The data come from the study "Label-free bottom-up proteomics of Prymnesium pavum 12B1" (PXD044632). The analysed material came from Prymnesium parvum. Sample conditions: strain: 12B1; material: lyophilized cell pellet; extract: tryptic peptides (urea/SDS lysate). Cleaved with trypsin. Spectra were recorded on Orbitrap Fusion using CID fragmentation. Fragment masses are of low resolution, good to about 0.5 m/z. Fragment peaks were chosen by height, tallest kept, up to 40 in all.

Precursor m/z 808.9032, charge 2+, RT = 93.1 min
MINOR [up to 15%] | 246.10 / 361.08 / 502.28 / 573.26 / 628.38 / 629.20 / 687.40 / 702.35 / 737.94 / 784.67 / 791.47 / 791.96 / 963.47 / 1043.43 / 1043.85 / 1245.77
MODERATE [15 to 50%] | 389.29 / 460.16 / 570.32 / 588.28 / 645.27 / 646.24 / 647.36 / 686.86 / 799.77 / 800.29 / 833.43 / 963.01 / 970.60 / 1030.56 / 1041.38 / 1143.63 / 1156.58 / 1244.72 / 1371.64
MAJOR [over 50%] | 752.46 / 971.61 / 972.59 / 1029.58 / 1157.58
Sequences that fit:
1. LMQTNPVMEALGNAK	0.99
Modifications: none
Chemical formula: C68H117N19O22S2
Calculated mass: 1615.8062 Da
Error: -8.9 ppm
Intensity explained: 46%
Source protein: Uncharacterized protein (AB1Y20_016686, A0AB34IAK7)
Measured neutral mass: 1615.792 Da
Matched peaks:
ion	m/z
y4	389.29
y5	502.28
y6	573.26
y7	702.35
y8	833.43
y10	1029.58
y11	1143.63
y12	1244.72
y13²⁺	686.86
y14²⁺	752.46
b5	588.28
b5-H2O	570.32
precursor-H2O²⁺	800.29
y10+i	1030.56
y12+i	1245.77